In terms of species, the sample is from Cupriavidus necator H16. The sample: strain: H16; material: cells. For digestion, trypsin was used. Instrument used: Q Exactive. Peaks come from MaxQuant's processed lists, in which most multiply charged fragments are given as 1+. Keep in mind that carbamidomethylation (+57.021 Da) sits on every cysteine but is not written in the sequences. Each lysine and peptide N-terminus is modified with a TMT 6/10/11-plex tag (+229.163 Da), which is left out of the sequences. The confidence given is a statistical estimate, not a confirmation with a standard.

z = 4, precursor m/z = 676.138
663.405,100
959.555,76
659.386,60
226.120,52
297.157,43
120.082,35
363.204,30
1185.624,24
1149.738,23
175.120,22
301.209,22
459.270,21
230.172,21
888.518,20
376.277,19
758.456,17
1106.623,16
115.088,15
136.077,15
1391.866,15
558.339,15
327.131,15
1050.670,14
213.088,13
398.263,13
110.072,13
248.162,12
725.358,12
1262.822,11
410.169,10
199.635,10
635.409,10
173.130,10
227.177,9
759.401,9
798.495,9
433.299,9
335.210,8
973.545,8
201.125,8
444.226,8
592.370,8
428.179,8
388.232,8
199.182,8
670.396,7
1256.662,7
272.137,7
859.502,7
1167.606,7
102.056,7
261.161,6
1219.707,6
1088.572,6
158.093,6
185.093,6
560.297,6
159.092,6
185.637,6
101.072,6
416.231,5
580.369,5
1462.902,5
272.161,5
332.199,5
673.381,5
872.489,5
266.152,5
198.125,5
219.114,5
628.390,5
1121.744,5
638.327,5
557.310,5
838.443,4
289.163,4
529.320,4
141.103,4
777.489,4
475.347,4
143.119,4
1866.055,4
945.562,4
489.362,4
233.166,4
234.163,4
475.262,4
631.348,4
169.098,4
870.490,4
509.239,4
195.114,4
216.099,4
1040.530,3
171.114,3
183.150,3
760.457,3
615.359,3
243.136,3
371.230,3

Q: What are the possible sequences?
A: APPPAPQAFLIIAPDNTVTVAVNR
Confidence in the match: 98%
Not ruled out: -

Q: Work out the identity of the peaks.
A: 663.405 b5 | 959.555 b8 | 659.386 y6 | 226.120 PQ internal | 297.157 APQ internal | 120.082 imm. F | 363.204 PPPA internal | 1185.624 y11 | 175.120 y1 | 301.209 b1 | 459.270 y4 | 230.172 whole tag | 888.518 b7 | 758.456 y7 | 1106.623 b9 | 558.339 y5 | 327.131 PDN internal | 213.088 PD internal | 398.263 b2 | 635.409 a5 | 173.130 TV-CO internal | 227.177 LI internal | 973.545 y9 | 201.125 TV internal | 444.226 PQAF internal | 592.370 b4 | 428.179 PDNT internal | 388.232 y3 | 199.182 LI-CO internal | 670.396 PQAFLI internal | 1256.662 y12 | 272.137 y2-NH3 | 859.502 y8 | 1167.606 y11-H2O | 261.161 FL internal | 1219.707 b10 | 1088.572 y10 | 158.093 y1-NH3 | 185.093 PD-CO internal | 101.072 imm. Q | 272.161 TVA internal | 332.199 AFL internal | 266.152 PPA internal | 198.125 PQ-CO internal | 219.114 AF internal | 557.310 PQAFL internal | 289.163 y2 | 141.103 PA-CO internal | 143.119 VA-CO internal | 233.166 FL-CO internal | 169.098 PA internal | 195.114 PP internal | 216.099 NT internal | 171.114 VA internal | 760.457 b6 | 371.230 VTVA internal

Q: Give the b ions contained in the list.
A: b1, b2, b4, b5, b6, b7, b8, b9 and b10.